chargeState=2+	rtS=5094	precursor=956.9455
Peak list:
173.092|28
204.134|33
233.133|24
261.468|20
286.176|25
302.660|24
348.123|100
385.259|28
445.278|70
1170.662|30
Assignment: AEM[+15.9949]LYDDDADLSIIQGK (60%); or something unlisted (40%)
Annotated peaks: 204.134 y2, 445.278 y4, 348.123 b3, 173.092 a2

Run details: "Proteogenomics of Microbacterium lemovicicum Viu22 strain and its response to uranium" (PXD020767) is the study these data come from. organism=Microbacterium sp. LEw-1055. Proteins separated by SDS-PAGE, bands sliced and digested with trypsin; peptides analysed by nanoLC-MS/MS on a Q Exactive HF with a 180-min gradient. Conditions of this sample: strain: Viu22. Proteins were subjected to digestion with trypsin. Measured on Q Exactive HF.